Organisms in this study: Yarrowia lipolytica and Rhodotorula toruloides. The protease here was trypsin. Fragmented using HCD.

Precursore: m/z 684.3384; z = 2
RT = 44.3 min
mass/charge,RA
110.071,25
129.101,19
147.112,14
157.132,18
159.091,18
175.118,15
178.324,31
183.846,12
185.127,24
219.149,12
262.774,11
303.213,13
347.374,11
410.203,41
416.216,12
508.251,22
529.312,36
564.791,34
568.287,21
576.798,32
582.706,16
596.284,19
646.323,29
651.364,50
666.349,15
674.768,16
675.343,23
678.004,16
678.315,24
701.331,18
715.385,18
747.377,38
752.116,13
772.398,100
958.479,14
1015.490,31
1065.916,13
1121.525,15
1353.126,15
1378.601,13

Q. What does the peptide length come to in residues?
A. 12 residues long.

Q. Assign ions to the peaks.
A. y1 +K = 147.11; y2 +R = 303.21; y4 +PE = 529.31; y6 +GE = 715.39; y7 +G = 772.40; y8 +W = 958.48; y9 +G = 1015.49; y9++ = 508.25; y10++ +L = 564.79; b4 = 410.20; b5 +W = 596.28; y1-H2O = 129.10; a5 = 568.29; precursor-H2O++ = 675.34; W immonium = 159.09

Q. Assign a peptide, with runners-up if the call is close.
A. [-17.0265]-QQLGWGGEPERK
Match probability: 0.99

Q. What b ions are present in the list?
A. b4 and b5.

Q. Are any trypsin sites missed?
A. Count: 1. Location: after R11.

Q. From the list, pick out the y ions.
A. y1, y2, y4, y6, y7, y8, y9 and y10.